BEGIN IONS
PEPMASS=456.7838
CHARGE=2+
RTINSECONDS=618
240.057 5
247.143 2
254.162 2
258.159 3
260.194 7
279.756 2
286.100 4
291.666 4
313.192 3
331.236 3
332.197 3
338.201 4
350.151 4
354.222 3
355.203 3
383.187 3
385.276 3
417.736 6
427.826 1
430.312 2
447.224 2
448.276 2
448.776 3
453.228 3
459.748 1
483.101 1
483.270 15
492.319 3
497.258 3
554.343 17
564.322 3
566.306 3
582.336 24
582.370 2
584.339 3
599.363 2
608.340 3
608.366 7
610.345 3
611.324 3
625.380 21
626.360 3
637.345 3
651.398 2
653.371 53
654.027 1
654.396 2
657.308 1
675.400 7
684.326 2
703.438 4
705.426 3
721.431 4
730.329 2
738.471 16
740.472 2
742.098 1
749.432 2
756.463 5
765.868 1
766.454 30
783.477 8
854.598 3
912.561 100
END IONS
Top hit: RPTQVALK
Assignment confidence: 0.75
Other possibilities: RPTQVAIK (0.20)
Leucine and isoleucine cannot be told apart here.
Interpreted peaks (top candidate):
* 254.16 = b2
* 260.19 = y2
* 291.67 = b5^2
* 331.24 = y3
* 355.20 = b3
* 448.28 = precursor-NH3^2
* 483.27 = b4
* 554.34 = a5
* 564.32 = b5-H2O
* 582.34 = b5
* 625.38 = a6
* 653.37 = b6
* 749.43 = b7-NH3
* 756.46 = y7
* 766.45 = b7
* 912.56 = precursor

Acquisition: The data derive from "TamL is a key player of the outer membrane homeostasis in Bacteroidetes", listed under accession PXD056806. Species sampled: Flavobacterium johnsoniae. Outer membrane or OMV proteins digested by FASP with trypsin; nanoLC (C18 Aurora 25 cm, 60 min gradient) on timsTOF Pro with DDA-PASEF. The sample: medium: CYE medium. The digest was prepared with trypsin. For these measurements the instrument was timsTOF Pro.